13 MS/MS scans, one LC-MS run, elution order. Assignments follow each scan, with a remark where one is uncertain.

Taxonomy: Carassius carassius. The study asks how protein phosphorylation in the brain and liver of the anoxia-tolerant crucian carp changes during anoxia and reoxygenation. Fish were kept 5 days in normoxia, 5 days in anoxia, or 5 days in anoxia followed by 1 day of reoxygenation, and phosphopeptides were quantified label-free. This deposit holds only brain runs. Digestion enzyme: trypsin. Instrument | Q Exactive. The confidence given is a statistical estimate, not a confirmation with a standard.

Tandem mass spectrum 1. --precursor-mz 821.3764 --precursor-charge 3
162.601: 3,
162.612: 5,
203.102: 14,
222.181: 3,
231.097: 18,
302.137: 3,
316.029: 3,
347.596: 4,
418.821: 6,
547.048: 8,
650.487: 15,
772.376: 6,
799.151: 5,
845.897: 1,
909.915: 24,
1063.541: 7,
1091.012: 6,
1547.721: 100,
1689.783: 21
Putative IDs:
1. TEAGDGIEAAPATEGDATKSDGEAAK (0.60)
Measured neutral mass: 2461.107 Da
What each peak is: a2 = 203.10; b2 = 231.10; b3 = 302.14; y19 2+ = 909.92; y16 = 1547.72; y18 = 1689.78

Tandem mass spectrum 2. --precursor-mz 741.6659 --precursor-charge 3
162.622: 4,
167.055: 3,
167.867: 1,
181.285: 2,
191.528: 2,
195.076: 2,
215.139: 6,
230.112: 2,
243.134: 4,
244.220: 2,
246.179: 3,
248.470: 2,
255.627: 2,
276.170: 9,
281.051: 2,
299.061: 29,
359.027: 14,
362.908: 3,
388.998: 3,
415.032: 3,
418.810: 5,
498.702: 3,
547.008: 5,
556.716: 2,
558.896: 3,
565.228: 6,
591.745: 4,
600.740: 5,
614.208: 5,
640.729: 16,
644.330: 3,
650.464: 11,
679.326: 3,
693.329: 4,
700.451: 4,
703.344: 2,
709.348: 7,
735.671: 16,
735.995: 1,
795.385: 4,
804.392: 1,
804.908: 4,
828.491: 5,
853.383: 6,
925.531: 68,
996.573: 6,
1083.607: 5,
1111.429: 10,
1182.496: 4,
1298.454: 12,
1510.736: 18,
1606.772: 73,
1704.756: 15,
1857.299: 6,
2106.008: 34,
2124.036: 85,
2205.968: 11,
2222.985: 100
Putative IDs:
1. S[Phospho]RTDSDSSSHSAPPLSGVEVK (0.45)
2. SRTDS[Phospho]DSSSHSAPPLSGVEVK (0.15)
3. SRTDSDSSS[Phospho]HSAPPLSGVEVK (0.10)
4. SRTDSDS[Phospho]SSHSAPPLSGVEVK (0.10)
Localization is not certain.
Measured neutral mass: 2221.976 Da
What each peak is under the best match: y2 = 246.18; b11-H3PO4 2+ = 565.23; b12-H3PO4 2+ = 600.74; b11 2+ = 614.21; b12-H2O 2+ = 640.73; precursor-H2O 3+ = 735.67; precursor-NH3 3+ = 736.00; y8 = 828.49; y9 = 925.53; y10 = 996.57; y11 = 1083.61; b12 = 1298.45; precursor = 2222.99

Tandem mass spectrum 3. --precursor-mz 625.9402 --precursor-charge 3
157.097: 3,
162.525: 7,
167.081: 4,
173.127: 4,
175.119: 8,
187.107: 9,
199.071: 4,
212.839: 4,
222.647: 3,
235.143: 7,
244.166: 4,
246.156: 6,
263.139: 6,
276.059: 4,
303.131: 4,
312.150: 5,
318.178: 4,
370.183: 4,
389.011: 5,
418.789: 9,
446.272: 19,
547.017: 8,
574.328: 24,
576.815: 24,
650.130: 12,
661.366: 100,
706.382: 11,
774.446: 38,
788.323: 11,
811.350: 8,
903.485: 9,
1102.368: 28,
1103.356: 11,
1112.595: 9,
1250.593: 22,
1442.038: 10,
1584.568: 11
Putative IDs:
1. S[Phospho]RSGSESDSELSQSLAR (0.40)
2. SRS[Phospho]GSESDSELSQSLAR (0.35)
3. SRSGSES[Phospho]DSELSQSLAR (0.10)
4. SRSGS[Phospho]ESDSELSQSLAR (0.10)
Localization is not certain.
Measured neutral mass: 1874.799 Da
What each peak is under the best match: y1 = 175.12; y2 = 246.16; int. SQS = 303.13; b4-H3PO4 = 370.18; y4 = 446.27; y5 = 574.33; y6 = 661.37; y7 = 774.45; b8-H3PO4 = 788.32; y8 = 903.49; b10 = 1102.37

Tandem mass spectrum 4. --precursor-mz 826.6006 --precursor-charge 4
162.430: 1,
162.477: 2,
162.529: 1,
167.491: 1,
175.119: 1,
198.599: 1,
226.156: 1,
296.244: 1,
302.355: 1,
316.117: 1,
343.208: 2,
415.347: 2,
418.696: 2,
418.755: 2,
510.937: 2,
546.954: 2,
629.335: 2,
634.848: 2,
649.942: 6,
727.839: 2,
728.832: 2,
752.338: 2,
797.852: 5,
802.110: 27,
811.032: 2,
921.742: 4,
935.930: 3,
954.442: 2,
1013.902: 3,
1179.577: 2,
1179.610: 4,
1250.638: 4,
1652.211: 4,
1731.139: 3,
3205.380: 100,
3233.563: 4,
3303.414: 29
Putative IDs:
1. AEDKS[Phospho]DEASGPEHTTSDSEAPKEESSFSLR (0.25)
2. AEDKSDEAS[Phospho]GPEHTTSDSEAPKEESSFSLR (0.20)
Localization is not certain.
Measured neutral mass: 3302.373 Da
What each peak is under the best match: y1 = 175.12; b3 = 316.12; precursor-H3PO4 4+ = 802.11; y17 2+ = 935.93; y8 = 954.44; b20-H3PO4 2+ = 1013.90; y10 = 1179.61; y11 = 1250.64

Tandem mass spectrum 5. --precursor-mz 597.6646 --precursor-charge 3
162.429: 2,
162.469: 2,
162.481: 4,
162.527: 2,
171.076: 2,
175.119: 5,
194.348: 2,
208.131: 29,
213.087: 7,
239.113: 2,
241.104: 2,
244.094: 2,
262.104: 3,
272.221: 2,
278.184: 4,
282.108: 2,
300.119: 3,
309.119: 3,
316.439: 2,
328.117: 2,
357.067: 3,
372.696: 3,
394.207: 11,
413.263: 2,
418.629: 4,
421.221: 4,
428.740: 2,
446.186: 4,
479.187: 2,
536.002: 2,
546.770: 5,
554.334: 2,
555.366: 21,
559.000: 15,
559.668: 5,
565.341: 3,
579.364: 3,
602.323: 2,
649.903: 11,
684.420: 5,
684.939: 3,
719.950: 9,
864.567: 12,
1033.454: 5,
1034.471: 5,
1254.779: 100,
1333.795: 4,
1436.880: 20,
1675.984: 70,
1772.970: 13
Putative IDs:
1. QQS[Phospho]LPHRPVIPLVAR (0.90)
Formula: C77H132N25O22P
Measured neutral mass: 1789.972 Da
Order not fixed by the main ion series: Q1-L4, H6-R7, P8-I10, P11-A14
What each peak is: y1 = 175.12; b2-H2O = 239.11; y5 2+ = 278.18; y5 = 555.37; y10 2+ = 579.36; y8 = 864.57; y11 = 1254.78; y13-H3PO4 = 1436.88

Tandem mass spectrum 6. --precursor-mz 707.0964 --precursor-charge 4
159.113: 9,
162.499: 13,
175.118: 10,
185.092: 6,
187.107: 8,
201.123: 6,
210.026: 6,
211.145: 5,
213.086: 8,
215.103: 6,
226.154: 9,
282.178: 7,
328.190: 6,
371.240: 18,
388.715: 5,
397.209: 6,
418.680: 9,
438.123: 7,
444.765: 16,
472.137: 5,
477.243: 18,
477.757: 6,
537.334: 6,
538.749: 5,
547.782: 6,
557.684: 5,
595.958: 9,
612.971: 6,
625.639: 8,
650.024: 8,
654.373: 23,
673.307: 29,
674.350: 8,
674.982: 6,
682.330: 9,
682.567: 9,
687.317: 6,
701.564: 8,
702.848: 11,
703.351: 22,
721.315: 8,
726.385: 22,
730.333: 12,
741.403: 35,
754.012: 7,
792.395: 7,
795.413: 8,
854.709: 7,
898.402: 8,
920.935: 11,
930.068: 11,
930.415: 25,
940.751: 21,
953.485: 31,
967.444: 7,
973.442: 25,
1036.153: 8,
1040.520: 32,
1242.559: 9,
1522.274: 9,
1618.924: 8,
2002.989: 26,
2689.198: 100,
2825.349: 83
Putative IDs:
1. KPTPLKPGS[Phospho]PYSIHSDSPDSPWPVR (0.75)
2. KPTPLKPGSPY[Phospho]SIHSDSPDSPWPVR (0.10)
Localization is not certain.
Measured neutral mass: 2824.356 Da
What each peak is under the best match: y1 = 175.12; b2 = 226.15; y3 = 371.24; b9-H3PO4 2+ = 444.77; y8 2+ = 477.24; b5 = 537.33; b16 3+ = 595.96; y5 = 654.37; precursor-NH3 4+ = 702.85; y6 = 741.40; b14 2+ = 792.40; y8 = 953.49; y9 = 1040.52; y11 = 1242.56; precursor = 2825.35

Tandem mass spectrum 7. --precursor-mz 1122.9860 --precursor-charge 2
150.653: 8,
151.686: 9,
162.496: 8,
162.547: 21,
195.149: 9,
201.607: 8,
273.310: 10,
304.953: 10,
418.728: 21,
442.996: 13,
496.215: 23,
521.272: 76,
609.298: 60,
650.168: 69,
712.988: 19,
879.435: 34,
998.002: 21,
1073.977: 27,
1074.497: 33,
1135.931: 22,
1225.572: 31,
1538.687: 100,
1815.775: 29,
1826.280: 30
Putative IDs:
1. T[Phospho]STHSLPTDMSQPNFPYNK (0.35)
2. TSTHS[Phospho]LPTDMSQPNFPYNK (0.25)
3. TS[Phospho]THSLPTDMSQPNFPYNK (0.15)
4. TST[Phospho]HSLPTDMSQPNFPYNK (0.10)
Localization is not certain.
Measured neutral mass: 2243.957 Da
What each peak is under the best match: b5-H3PO4 = 496.22; y4 = 521.27; b6-H3PO4 = 609.30; y7 = 879.44; precursor-H3PO4 2+ = 1073.98; y10 = 1225.57; y13 = 1538.69

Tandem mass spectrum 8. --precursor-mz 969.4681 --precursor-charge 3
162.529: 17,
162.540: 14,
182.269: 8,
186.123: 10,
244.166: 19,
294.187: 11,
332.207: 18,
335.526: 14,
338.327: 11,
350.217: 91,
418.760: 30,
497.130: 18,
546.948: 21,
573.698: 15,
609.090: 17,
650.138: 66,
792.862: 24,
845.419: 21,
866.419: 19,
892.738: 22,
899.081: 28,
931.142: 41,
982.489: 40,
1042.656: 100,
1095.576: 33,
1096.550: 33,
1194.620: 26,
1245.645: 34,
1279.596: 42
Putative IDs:
1. LVHPDYAWIVQPSSGAAYERPGTS[Phospho]PK (0.30)
2. LVHPDYAWIVQPSSGAAY[Phospho]ERPGTSPK (0.05)
3. LVHPDYAWIVQPS[Phospho]SGAAYERPGTSPK (0.05)
4. LVHPDYAWIVQPSSGAAYERPGT[Phospho]SPK (0.05)
Localization is not certain.
Measured neutral mass: 2905.382 Da
What each peak is under the best match: y2 = 244.17; b3-H2O = 332.21; b3 = 350.22; y15 2+ = 792.86; b8 = 982.49; b9 = 1095.58; b10 = 1194.62

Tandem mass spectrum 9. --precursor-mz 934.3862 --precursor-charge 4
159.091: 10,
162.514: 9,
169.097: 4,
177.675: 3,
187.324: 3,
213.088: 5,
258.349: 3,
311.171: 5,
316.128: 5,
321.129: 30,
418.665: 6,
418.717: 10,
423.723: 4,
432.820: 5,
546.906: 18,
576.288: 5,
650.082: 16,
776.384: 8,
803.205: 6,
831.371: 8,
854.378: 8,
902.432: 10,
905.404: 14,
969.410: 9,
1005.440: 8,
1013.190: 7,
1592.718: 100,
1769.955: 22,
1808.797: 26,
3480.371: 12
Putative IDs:
1. AAAGQS[Phospho]VSVSVDDGGDDWETDPDFENDVSEKEQR (0.20)
2. AAAGQSVS[Phospho]VSVDDGGDDWETDPDFENDVSEKEQR (0.20)
3. AAAGQSVSVS[Phospho]VDDGGDDWETDPDFENDVSEKEQR (0.20)
Localization is not certain.
Measured neutral mass: 3733.516 Da
What each peak is under the best match: immonium W = 159.09; int. DP = 213.09; int. WE = 316.13; y6 = 776.38; y14 2+ = 854.38; y16 2+ = 969.41; y13 = 1592.72; y15 = 1808.80

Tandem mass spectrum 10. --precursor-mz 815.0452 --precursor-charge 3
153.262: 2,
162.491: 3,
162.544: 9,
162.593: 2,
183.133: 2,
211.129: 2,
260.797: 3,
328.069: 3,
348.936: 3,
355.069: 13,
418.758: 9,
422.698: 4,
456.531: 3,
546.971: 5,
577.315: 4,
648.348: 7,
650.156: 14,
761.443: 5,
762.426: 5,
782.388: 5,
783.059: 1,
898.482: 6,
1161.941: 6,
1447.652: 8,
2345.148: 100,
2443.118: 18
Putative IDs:
1. RGLS[Phospho]LDSAMYDQQHLAASMLR (0.45)
2. RGLSLDS[Phospho]AMYDQQHLAASMLR (0.35)
3. RGLSLDSAMY[Phospho]DQQHLAASMLR (0.10)
Localization is not certain.
Measured neutral mass: 2442.114 Da
What each peak is under the best match: y5 = 577.32; y6 = 648.35; y7 = 761.44; y13 2+ = 782.39; y8 = 898.48; b13-H3PO4 = 1447.65

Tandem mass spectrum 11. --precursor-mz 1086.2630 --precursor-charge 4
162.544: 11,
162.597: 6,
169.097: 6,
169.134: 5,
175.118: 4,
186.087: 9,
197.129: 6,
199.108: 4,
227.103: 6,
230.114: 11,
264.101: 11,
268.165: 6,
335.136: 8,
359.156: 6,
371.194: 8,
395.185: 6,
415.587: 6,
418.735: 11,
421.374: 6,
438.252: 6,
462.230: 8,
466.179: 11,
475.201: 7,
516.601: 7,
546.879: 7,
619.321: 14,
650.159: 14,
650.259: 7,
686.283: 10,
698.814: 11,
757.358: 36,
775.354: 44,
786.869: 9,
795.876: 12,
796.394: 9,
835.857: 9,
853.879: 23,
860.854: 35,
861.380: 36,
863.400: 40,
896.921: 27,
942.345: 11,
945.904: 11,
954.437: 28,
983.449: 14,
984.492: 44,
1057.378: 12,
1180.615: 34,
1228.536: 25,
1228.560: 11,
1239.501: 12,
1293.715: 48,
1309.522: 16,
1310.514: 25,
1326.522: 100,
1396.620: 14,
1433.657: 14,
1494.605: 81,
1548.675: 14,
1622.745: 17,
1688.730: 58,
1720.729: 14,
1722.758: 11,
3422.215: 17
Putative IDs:
1. AAEVVKQEEPVITQETLPAVTQMEPEPAPTADS[Phospho]PTDESAR (0.90)
Formula: C181H294N47O72PS
Measured neutral mass: 4341.023 Da
Order not fixed by the main ion series: A1-V4, V5-E9, P10-V11, T13-E24, P25-E26, P27-A28, P29-A31, P34-D36, E37-A39
What each peak is: int. PA = 169.10; int. PV-CO = 169.13; y1 = 175.12; int. PV = 197.13; int. PT = 199.11; int. EP = 227.10; int. TQ = 230.11; int. PAV = 268.17; int. TQE = 359.16; b4 = 371.19; y4 = 462.23; y14-H3PO4 2+ = 698.81; y7 = 775.35; y16 2+ = 860.85; y8 = 942.35; b9 = 984.49; y9 = 1057.38; b11 = 1180.62; y12-H3PO4 = 1228.54; b12 = 1293.72; y12 = 1326.52; y14-H3PO4 = 1396.62; y14 = 1494.61; y16-H3PO4 = 1622.75

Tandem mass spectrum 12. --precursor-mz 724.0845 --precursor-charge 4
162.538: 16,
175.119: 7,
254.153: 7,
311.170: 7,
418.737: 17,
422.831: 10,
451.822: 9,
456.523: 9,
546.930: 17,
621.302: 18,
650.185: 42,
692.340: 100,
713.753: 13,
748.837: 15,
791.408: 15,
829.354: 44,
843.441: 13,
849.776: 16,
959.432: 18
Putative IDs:
1. DSFSGHDPQHHTLDTLEQGVASLMDR (0.60)
Measured neutral mass: 2892.309 Da
What each peak is: y1 = 175.12; y5 = 621.30; y6 = 692.34; y7 = 791.41; b15-H2O 2+ = 829.35

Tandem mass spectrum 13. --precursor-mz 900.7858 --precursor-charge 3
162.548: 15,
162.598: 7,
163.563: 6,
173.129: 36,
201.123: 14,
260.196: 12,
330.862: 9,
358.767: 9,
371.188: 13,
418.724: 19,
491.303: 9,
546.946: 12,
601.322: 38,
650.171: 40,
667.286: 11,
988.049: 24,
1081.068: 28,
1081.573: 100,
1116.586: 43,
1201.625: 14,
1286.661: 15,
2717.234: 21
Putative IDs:
1. SLS[Phospho]TAGESLYLVLGVDKNTAPEDIK (0.75)
2. SLST[Phospho]AGESLYLVLGVDKNTAPEDIK (0.15)
Localization is not certain.
Measured neutral mass: 2699.336 Da
What each peak is under the best match: a2 = 173.13; b2 = 201.12; y2 = 260.20; b4-H3PO4 = 371.19; y5 = 601.32; y18 2+ = 988.05; y20 2+ = 1081.07; y21 2+ = 1116.59; y23-H3PO4 2+ = 1201.63; y12 = 1286.66